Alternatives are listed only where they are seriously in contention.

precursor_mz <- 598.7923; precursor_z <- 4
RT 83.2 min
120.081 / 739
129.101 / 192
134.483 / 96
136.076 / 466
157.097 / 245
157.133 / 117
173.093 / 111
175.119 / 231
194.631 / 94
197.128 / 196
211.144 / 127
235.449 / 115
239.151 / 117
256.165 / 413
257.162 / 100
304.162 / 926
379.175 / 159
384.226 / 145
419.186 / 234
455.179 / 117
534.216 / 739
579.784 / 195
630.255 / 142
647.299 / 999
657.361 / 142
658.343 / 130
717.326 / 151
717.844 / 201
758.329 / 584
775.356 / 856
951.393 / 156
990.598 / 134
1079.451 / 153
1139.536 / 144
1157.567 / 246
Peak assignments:
- 120.081: imm(F)
- 129.101: a2
- 136.076: imm(Y)
- 157.097: b2
- 175.119: y1
- 256.165: b3
- 304.162: y2
- 379.175: y6-H2O²⁺
- 384.226: int. GVVQ
- 419.186: y3
- 534.216: y4
- 647.299: y5
- 717.326: b13²⁺
- 758.329: y6-NH3
- 775.356: y6
- 1139.536: b11-H2O
- 1157.567: b11
Match: VGVVQYSHEGTFEAIQLDDER
Assignment confidence: 99%
Runners-up: none in contention
Precursor mass error: +2.4 ppm; Share of listed intensity explained: 75%; Backbone bonds with an ion: 10 of 20; Protein's organism: Homo sapiens; Measured neutral mass: 2391.140 Da; Residues whose order the peaks leave open: V1-G2, V4-T11, F12-E13, A14-I15

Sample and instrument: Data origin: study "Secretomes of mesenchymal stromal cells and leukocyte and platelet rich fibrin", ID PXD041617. Source species: Homo sapiens. Sample conditions: material: L-PRF conditioned medium; extract: conditioned medium, 3 kDa ultrafiltration. Proteolysis: trypsin. Recorded with HCD fragmentation (instrument: LTQ Orbitrap Elite).